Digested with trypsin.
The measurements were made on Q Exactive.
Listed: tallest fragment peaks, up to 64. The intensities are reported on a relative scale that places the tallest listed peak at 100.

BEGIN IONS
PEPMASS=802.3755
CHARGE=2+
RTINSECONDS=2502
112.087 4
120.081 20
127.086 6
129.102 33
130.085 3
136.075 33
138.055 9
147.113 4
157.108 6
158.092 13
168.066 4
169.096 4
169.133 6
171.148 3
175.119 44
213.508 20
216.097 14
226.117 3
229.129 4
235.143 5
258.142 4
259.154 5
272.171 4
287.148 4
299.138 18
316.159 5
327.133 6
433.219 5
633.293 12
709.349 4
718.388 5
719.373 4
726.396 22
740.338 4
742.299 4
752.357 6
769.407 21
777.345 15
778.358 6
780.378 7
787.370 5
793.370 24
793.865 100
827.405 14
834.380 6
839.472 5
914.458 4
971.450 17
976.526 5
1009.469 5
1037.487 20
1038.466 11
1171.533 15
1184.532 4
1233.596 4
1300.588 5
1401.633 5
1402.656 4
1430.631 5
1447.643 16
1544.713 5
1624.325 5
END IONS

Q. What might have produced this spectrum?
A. RFEAEGSPYFSSAR
Est. probability: 0.99
Next best: n/a

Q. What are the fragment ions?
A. 175.119 -> y1 +R | 827.405 -> y7 | 971.450 -> y9 +GS | 1171.533 -> y11 +AE | 1300.588 -> y12 +E | 1447.643 -> y13 +F | 433.219 -> b3 +RFE | 633.293 -> b5 +AE | 777.345 -> b7 +GS | 1037.487 -> b9 +PY | 1184.532 -> b10 +F | 157.108 -> y1-18 | 158.092 -> y1-17 | 229.129 -> y2-17 | 316.159 -> y3-17 | 1430.631 -> y13-17 | 287.148 -> b2-17 | 1009.469 -> a9 | 793.370 -> precursor-18^2 | 793.865 -> precursor-17^2 | 112.087 -> immonium R-17 | 120.081 -> immonium F | 136.075 -> immonium Y

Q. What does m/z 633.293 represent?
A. It is b5 at m/z 633.293: the first 5 residues (RFEAE), charge 1+.

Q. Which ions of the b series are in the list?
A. b3, b5, b7, b9 and b10.